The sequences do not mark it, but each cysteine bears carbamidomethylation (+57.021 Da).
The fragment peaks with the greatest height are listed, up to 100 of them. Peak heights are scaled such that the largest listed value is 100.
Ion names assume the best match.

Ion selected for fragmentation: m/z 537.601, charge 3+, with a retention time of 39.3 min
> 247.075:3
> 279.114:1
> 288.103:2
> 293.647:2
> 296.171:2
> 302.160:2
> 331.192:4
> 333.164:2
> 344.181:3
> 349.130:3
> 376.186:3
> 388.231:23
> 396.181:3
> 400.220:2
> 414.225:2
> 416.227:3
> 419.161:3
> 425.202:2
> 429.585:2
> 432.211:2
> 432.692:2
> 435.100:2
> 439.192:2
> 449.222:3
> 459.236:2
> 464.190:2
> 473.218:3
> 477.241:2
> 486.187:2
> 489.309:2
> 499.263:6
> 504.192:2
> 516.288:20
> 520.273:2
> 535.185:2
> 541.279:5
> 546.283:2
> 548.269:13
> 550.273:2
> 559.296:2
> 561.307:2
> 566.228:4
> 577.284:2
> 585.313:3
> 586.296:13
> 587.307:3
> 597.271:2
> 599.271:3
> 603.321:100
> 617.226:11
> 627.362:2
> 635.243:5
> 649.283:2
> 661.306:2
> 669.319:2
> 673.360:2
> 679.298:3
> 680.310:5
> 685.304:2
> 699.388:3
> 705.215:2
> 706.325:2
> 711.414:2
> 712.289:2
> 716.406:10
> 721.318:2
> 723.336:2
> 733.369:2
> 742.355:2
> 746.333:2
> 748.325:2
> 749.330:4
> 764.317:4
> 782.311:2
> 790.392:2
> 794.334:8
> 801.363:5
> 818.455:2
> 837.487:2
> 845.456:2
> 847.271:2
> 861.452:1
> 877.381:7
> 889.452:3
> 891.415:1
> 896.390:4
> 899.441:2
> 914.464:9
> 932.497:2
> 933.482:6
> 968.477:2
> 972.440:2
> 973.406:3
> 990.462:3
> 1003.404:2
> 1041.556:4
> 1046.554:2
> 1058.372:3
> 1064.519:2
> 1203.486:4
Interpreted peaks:
ion	m/z
internal-MD	247.075
y6-17(2+)	293.647
y6(2+)	302.160
b3	376.186
y4	388.231
y8-18(2+)	400.220
internal-DTAM	419.161
b4	477.241
y5-17	499.263
y5	516.288
a5	520.273
b5	548.269
y6-18	585.313
y6-17	586.296
y6	603.321
b6-18	661.306
y7-17	699.388
y7	716.406
b7	794.334
b8-18	877.381
y9-18	914.464
y9	932.497
b9-18	990.462
Interpretation: LFDTAMDTISQGGVR 99%
Backbone bonds with an ion: 9 of 14
Protein: Ribonucleoside-diphosphate reductase, alpha chain (BKM63_19655, A0A1J7BNB6)
Species: Flavobacterium johnsoniae

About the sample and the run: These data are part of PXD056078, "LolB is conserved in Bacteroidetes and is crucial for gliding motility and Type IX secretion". The sample derives from Flavobacterium johnsoniae. The enzyme used for digestion was trypsin. Mass spectrometer: timsTOF Pro.